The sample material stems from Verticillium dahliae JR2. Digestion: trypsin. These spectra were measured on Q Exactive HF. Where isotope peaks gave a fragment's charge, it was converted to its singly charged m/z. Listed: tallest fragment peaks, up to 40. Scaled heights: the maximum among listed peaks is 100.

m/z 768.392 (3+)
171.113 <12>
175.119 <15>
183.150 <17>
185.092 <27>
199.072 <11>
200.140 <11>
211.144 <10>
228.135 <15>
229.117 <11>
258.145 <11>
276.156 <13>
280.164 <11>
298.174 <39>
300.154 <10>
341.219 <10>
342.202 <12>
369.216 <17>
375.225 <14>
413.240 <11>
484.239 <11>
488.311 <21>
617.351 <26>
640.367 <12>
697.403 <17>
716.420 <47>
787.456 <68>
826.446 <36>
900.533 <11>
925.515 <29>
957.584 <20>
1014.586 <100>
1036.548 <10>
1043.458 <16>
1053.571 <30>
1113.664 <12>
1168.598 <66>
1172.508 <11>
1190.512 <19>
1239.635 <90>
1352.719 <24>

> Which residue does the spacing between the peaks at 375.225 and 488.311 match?
It works out to 113.086, which fits leucine or isoleucine (L/I) (residue mass 113.084).

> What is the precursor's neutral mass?
Using (m/z − 1.00728) × 3, the mass is 2302.154 Da.

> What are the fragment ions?
mz,ion
276.156,y2
375.225,y3
488.311,y4
617.351,y5
716.420,y6
787.456,y7
900.533,y8
1014.586,y10
1113.664,y11
171.113,b2
258.145,b3
1190.512,b12
1043.458,b11-H2O
1172.508,b12-H2O
228.135,internal GGL
300.154,internal AVE
341.219,internal GLAV
342.202,internal VEL
413.240,internal LAVE

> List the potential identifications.
LGSSIEDNSASEVGGLAVELVEK (0.99)

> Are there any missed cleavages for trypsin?
None were missed.

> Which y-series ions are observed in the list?
y2, y3, y4, y5, y6, y7, y8, y10 and y11.

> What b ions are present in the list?
b2, b3 and b12.

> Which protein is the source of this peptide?
Importin N-terminal domain-containing protein (BJF96_g8420, A0AA44WC47), residues 758 to 780; the same sequence is also encoded elsewhere (other genes: 1).